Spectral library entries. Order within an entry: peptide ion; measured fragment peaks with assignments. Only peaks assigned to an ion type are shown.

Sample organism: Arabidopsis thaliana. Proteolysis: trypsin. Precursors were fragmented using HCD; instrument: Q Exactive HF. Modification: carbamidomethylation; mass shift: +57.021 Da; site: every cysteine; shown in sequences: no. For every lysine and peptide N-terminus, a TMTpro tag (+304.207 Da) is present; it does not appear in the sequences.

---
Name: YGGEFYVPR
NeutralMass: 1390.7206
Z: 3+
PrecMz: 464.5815
mass_to_charge: [120.0812, 136.0759, 534.3040, 272.1719, 711.3635, 255.1455, 582.3212, 175.1192, 371.2404, 468.2782, 525.2999, 681.3718, 102.0555, 683.3688, 305.2144, 283.1440, 440.2828, 158.0927, 311.1391]
intensity: [100, 49, 48, 37, 30, 28, 27, 27, 26, 20, 19, 18, 18, 17, 15, 10, 8, 5, 5]
assignment: ["immonium F", "immonium Y", "y4", "y2", "b4", "y2-NH3", "b3", "y1", "y3", "b1", "b2", "y5", "immonium E", "a4", "cleaved tag", "internal-FY-CO", "a1", "y1-NH3", "internal-FY"]
How sure: 99%

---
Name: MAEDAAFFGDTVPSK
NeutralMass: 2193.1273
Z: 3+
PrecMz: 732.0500
mass_to_charge: [120.0809, 635.4033, 893.4340, 451.3192, 751.3603, 822.3974, 538.3517, 1040.5016, 436.2542, 305.2138, 318.2058, 507.2917, 205.0971, 636.3296]
intensity: [100, 72, 52, 39, 29, 23, 17, 16, 13, 11, 8, 7, 6, 5]
assignment: ["immonium F", "y3", "b6", "y1", "b4", "b5", "y2", "b7", "b1", "cleaved tag", "y3^2", "b2", "internal-FG", "b3"]
How sure: 99%